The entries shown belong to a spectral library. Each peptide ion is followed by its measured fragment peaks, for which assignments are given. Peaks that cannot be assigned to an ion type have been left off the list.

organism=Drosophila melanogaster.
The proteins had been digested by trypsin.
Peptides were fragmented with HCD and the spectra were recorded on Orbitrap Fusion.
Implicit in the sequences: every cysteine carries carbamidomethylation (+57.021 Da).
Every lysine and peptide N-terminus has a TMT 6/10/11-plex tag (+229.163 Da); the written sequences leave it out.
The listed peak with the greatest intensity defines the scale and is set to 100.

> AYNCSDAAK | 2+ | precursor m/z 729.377
- 230.1695   100% intact tag
- 273.2112   13% a1+
- 301.2060   19% b1+
- 376.2749   86% y1+
- 447.3126   10% y2+
- 464.2696   10% b2+
- 518.3494   23% y3+
- 578.3124   7% b3+
- 720.4058   6% y5+
- 940.4031   14% b6+
Match confidence: 0.99

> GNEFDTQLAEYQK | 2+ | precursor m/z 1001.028
- 136.0756   41% Y immonium
- 230.1699   100% intact tag
- 376.2754   38% y1+
- 502.2835   20% a3+
- 504.3340   23% y2+
- 530.2775   34% b3+
- 667.3956   32% y3+
- 792.3721   61% b5+
- 796.4373   20% y4+
- 867.4777   19% y5+
- 893.4194   16% b6+
- 980.5630   14% y6+
- 992.5084   18% prec-NH3++
- 1021.4760   36% b7+
- 1134.5609   24% b8+
- 1205.5951   21% b9+
- 1209.6696   17% y8+
- 1334.6385   15% b10+
Match confidence: 0.90

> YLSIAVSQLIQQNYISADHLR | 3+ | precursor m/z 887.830
- 110.0712   15% H immonium
- 136.0755   12% Y immonium
- 175.1189   18% y1+
- 187.1076   3% int. VS
- 198.0871   3% int. SQ-H2O
- 216.0979   20% int. SQ
- 230.1696   17% intact tag
- 242.1495   6% int. QL
- 257.1242   3% int. QQ
- 288.2029   5% y2+
- 329.1817   6% int. SQL
- 393.2332   10% b1+
- 408.2353   4% y3-NH3+
- 425.2616   48% y3+
- 506.3179   10% b2+
- 540.2896   4% y4+
- 575.3391   6% b3-H2O+
- 593.3495   27% b3+
- 611.3263   5% y5+
- 678.4387   4% a4+
- 681.3307   3% y6-NH3+
- 688.4225   7% b4-H2O+
- 698.3576   23% y6+
- 706.4332   50% b4+
- 777.4705   100% b5+
- 811.4425   16% y7+
- 876.5393   36% b6+
- 945.5605   12% b7-H2O+
- 963.5714   12% b7+
- 974.5020   10% y8+
- 1071.5243   3% y9-NH3+
- 1073.6199   11% b8-H2O+
- 1088.5470   16% y9+
- 1091.6298   14% b8+
- 1198.6011   3% y10-H2O+
- 1199.5847   8% y10-NH3+
- 1204.7142   8% b9+
- 1216.6072   11% y10+
- 1327.6453   10% y11-NH3+
- 1344.6639   13% y11+
- 1457.7529   6% y12+
Match confidence: 0.90

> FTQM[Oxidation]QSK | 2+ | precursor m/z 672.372
- 230.1696   48% intact tag
- 349.2428   11% a1+
- 376.2750   10% y1+
- 377.2378   12% b1+
- 450.2922   3% a2+
- 463.3074   9% y2+
- 478.2862   9% b2+
- 574.3386   3% y3-NH3+
- 578.3489   8% a3+
- 591.3663   8% y3+
- 606.3445   13% b3+
- 640.3738   100% prec-CH4SO++
- 663.3655   2% prec-H2O++
- 674.4018   10% y4-CH4SO+
- 689.3831   5% b4-CH4SO+
- 802.4610   7% y5-CH4SO+
- 817.4380   4% b5-CH4SO+
- 903.5078   13% y6-CH4SO+
- 904.4689   2% b6-CH4SO+
Match confidence: 0.99

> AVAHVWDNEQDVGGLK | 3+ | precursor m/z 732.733
- 110.0712   100% H immonium
- 159.0914   25% W immonium
- 226.0822   4% int. NE-H2O
- 230.1696   41% intact tag
- 244.0926   7% int. NE
- 273.2117   4% a1+
- 301.2068   18% b1+
- 302.1140   4% int. WD
- 304.6891   60% b4++
- 354.2235   18% b5++
- 359.1190   4% int. DNE
- 372.2793   8% a2+
- 376.2751   37% y1+
- 400.2751   28% b2+
- 471.3125   73% b3+
- 489.3606   9% y2+
- 504.7769   13% b7++
- 546.3806   13% y3+
- 561.7982   5% b8++
- 580.3761   18% a4+
- 603.4023   60% y4+
- 608.3711   65% b4+
- 626.3187   7% b9++
- 626.8194   10% b9++ M+1
- 679.4451   5% a5+
- 702.4720   18% y5+
- 707.4391   21% b5+
- 817.4984   20% y6+
- 928.5315   6% y7-NH3+
- 945.5576   6% y7+
Match confidence: 0.99